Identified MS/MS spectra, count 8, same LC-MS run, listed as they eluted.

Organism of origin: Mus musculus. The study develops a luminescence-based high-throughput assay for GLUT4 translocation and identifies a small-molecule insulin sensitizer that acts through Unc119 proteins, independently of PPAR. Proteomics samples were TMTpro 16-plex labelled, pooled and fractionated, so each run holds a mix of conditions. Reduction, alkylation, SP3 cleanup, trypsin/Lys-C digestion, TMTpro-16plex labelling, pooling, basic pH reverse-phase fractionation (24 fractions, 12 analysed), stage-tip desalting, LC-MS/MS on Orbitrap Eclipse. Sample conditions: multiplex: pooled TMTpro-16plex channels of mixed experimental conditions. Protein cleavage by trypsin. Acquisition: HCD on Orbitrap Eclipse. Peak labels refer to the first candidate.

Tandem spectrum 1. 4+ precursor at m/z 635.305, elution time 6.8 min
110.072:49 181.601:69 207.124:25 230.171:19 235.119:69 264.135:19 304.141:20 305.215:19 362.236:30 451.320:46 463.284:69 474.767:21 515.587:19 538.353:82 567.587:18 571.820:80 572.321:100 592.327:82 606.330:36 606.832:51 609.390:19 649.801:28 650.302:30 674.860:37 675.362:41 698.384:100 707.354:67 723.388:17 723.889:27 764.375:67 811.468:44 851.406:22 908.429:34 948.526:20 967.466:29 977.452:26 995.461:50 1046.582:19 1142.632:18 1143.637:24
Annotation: 451.320 (y(1)); 538.353 (y(2)); 698.384 (y(3)); 811.468 (y(4)); 948.526 (y(5)); 474.767 (y(5)++); 1142.632 (y(7)); 571.820 (y(7)++); 362.236 (b(1)); 463.284 (b(2)); 592.327 (b(3)); 707.354 (b(4)); 764.375 (b(5)); 851.406 (b(6)); 908.429 (b(7)); 995.461 (b(8)); 606.330 (y(8)-H3PO4++); 674.860 (y(9)-H3PO4++); 723.388 (y(10)-H3PO4++); 977.452 (b(8)-H2O); 649.801 (b(11)-H3PO4++); 967.466 (a(8)); 207.124 (int. PH-CO); 235.119 (int. PH); 110.072 (immonium H); 305.215 (whole tag); 572.321 (y(7)++ iso1); 606.832 (y(8)-H3PO4++ iso1); 650.302 (b(11)-H3PO4++ iso1); 675.362 (y(9)-H3PO4++ iso1); 723.889 (y(10)-H3PO4++ iso1); 1143.637 (y(7) iso1)
Interpretation: (tmtpro)-GTEDGSGSPHS(ph)PPHLC(cam)SK(tmtpro)
Est. probability: 99%
Elemental formula: C91[13C]14H167N26[15N]4O38PS; Share of listed intensity explained: 88%; Bonds covered: 14 of 17; Species: Mus musculus; Residues whose order the peaks leave open: P9-S11

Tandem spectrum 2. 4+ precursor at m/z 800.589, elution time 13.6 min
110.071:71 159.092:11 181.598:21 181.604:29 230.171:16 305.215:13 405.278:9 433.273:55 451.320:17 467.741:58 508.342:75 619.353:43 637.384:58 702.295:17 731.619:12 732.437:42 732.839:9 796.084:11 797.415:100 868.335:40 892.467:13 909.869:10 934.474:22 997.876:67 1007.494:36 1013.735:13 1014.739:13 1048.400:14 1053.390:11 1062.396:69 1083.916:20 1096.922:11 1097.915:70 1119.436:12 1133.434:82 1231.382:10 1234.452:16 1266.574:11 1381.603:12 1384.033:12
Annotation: 451.320 (y(1)); 508.342 (y(2)); 637.384 (y(3)); 797.415 (y(4)); 934.474 (y(5)); 467.741 (y(5)++); 732.839 (y(11)++); 909.869 (y(14)++); 1096.922 (y(18)++); 731.619 (y(18)+++); 1234.452 (y(20)++); 1384.033 (y(22)++); 433.273 (b(1)); 619.353 (b(2)); 732.437 (b(3)); 892.467 (b(4)); 1007.494 (b(5)); 1266.574 (b(8)); 1381.603 (b(9)); 405.278 (a(1)); 796.084 (precursor-H2O++++); 110.071 (immonium H); 159.092 (immonium W); 305.215 (whole tag)
Interpretation: (tmtpro)-QWLC(cam)DGSDDC(cam)GDGSDEAAHC(cam)EGK(tmtpro) with a sodium ion in place of a proton (+21.982 Da); the site is not settled
Est. probability: 90%
Species: Mus musculus

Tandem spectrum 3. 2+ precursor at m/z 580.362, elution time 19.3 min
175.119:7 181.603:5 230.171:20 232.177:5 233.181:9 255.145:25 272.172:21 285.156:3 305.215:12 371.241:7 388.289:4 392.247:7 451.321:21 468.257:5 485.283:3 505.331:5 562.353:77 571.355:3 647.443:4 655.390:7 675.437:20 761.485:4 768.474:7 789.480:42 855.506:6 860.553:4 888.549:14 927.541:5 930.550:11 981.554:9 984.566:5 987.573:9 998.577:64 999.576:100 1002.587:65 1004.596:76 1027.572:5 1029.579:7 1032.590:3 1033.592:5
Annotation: 175.119 (y(1)); 272.172 (y(2)); 371.241 (y(3)); 485.283 (y(4)); 655.390 (y(6)); 768.474 (y(7)); 392.247 (b(1)); 505.331 (b(2)); 562.353 (b(3)); 675.437 (b(4)); 789.480 (b(5)); 888.549 (b(6)); 255.145 (y(2)-NH3); 468.257 (y(4)-NH3); 647.443 (a(4)); 761.485 (a(5)); 860.553 (a(6)); 571.355 (precursor-H2O++); 285.156 (int. GIN); 305.215 (whole tag)
Interpretation: (tmtpro)-SLGINVPR
Est. probability: 99%
Elemental formula: C45[13C]7H91N13[15N]2O14; Share of listed intensity explained: 39%; Bonds covered: 7 of 7; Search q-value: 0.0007; Species: Mus musculus; Residues whose order the peaks leave open: none

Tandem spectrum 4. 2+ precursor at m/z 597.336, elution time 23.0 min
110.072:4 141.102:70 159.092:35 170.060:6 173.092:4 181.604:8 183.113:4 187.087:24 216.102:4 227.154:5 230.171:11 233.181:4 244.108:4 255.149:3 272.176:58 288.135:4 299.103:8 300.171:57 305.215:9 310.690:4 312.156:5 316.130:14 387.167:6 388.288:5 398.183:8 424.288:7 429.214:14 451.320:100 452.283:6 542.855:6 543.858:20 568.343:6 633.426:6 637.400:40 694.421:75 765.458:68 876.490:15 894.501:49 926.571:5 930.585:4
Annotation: 451.320 (y(1)); 637.400 (y(2)); 694.421 (y(3)); 765.458 (y(4)); 894.501 (y(5)); 300.171 (b(2)); 429.214 (b(3)); 876.490 (y(5)-H2O); 272.176 (a(2)); 244.108 (int. GW); 288.135 (int. WE-CO); 316.130 (int. WE); 387.167 (int. WEA); 159.092 (immonium W); 305.215 (whole tag)
Interpretation: LWEAGWK(tmtpro)
Est. probability: 98%
Elemental formula: C52[13C]7H85N11[15N]2O13; Share of listed intensity explained: 70%; Bonds covered: 5 of 6; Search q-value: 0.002; Species: Mus musculus; Residues whose order the peaks leave open: L1-W2

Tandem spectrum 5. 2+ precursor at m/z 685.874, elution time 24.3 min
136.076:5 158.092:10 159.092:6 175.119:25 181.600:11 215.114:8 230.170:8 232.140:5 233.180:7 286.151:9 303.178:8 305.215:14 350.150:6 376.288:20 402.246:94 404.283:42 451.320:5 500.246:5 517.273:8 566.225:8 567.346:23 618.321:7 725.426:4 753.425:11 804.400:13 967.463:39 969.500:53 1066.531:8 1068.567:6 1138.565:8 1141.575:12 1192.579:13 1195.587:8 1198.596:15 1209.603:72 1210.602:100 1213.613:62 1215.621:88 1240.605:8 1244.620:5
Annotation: 175.119 (y(1)); 232.140 (y(2)); 303.178 (y(3)); 402.246 (y(4)); 517.273 (y(5)); 618.321 (y(6)); 804.400 (y(7)); 967.463 (y(8)); 404.283 (b(1)); 567.346 (b(2)); 753.425 (b(3)); 969.500 (b(5)); 1068.567 (b(6)); 158.092 (y(1)-NH3); 215.114 (y(2)-NH3); 286.151 (y(3)-NH3); 500.246 (y(5)-NH3); 376.288 (a(1)); 725.426 (a(3)); 350.150 (int. YW); 566.225 (int. YWTD); 136.076 (immonium Y); 159.092 (immonium W); 305.215 (whole tag)
Interpretation: (tmtpro)-VYWTDVAGR
Est. probability: 99%
Elemental formula: C57[13C]7H96N14[15N]2O17; Share of listed intensity explained: 50%; Bonds covered: 8 of 8; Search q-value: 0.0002; Residues whose order the peaks leave open: none

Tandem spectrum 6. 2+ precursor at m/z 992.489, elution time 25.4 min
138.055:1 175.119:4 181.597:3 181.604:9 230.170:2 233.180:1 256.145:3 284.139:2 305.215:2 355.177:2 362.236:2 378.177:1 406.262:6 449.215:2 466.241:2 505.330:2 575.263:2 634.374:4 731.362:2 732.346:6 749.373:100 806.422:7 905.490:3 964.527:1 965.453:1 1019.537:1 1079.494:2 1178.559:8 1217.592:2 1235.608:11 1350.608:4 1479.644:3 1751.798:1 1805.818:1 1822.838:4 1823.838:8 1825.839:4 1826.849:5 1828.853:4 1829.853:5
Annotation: 175.119 (y(1)); 466.241 (y(4)); 749.373 (y(6)); 965.453 (y(8)); 1079.494 (y(9)); 1178.559 (y(10)); 1350.608 (y(12)); 1479.644 (y(13)); 406.262 (b(1)); 505.330 (b(2)); 634.374 (b(3)); 806.422 (b(5)); 905.490 (b(6)); 1019.537 (b(7)); 1235.608 (b(9)); 378.177 (y(3)-NH3); 449.215 (y(4)-NH3); 732.346 (y(6)-NH3); 1217.592 (b(9)-H2O); 256.145 (int. PW-CO); 284.139 (int. PW); 355.177 (int. PWA); 575.263 (int. PWAGY); 305.215 (whole tag)
Interpretation: (tmtpro)-TVEGDVNTDPWAGYR
Est. probability: 99%
Elemental formula: C81[13C]7H131N21[15N]2O29; Share of listed intensity explained: 77%; Bonds covered: 9 of 14; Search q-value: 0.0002; Species: Mus musculus; Residues whose order the peaks leave open: G4-D5, T8-D9, P10-W11, A12-Y14

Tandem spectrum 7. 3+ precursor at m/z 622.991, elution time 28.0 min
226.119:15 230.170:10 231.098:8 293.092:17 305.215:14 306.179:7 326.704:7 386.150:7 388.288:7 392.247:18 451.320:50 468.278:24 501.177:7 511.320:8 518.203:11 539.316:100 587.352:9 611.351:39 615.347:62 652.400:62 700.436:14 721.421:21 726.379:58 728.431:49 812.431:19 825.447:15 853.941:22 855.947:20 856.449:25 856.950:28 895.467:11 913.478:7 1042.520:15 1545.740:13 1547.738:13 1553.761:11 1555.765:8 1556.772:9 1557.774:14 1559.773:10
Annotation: 451.320 (y(1)); 611.351 (y(2)); 306.179 (y(2)++); 726.379 (y(3)); 825.447 (y(4)); 392.247 (b(1)); 539.316 (b(2)); 652.400 (b(3)); 812.431 (b(4)); 913.478 (b(5)); 1042.520 (b(6)); 895.467 (b(5)-H2O); 511.320 (a(2)); 231.098 (int. TE); 305.215 (whole tag)
Interpretation: (tmtpro)-SFIC(cam)TEVDC(cam)K(tmtpro)
Est. probability: 99%
Elemental formula: C68[13C]14H133N15[15N]4O25S2; Share of listed intensity explained: 50%; Bonds covered: 9 of 9; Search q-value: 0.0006; Species: Mus musculus; Residues whose order the peaks leave open: none

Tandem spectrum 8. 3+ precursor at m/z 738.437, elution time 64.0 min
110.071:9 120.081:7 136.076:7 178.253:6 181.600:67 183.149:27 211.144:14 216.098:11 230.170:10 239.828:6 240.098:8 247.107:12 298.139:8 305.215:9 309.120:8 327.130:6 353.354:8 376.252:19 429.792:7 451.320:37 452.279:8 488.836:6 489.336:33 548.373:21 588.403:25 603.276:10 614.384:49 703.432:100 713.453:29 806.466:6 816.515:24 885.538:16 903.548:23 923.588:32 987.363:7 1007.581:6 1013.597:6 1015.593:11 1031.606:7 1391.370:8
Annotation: 451.320 (y(1)); 614.384 (y(2)); 713.453 (y(3)); 923.588 (y(5)); 376.252 (b(1)); 489.336 (b(2)); 588.403 (b(3)); 703.432 (b(4)); 816.515 (b(5)); 903.548 (b(6)); 1031.606 (b(7)); 885.538 (b(6)-H2O); 1013.597 (b(7)-H2O); 183.149 (int. PI-CO); 211.144 (int. PI); 216.098 (int. SQ); 136.076 (immonium Y); 305.215 (whole tag)
Interpretation: (tmtpro)-ALVDISQQMPIVYK(tmtpro)
Est. probability: 99%
Elemental formula: C89[13C]14H171N19[15N]4O27S; Share of listed intensity explained: 66%; Bonds covered: 11 of 13; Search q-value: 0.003; Species: Mus musculus; Residues whose order the peaks leave open: Q8-M9, P10-I11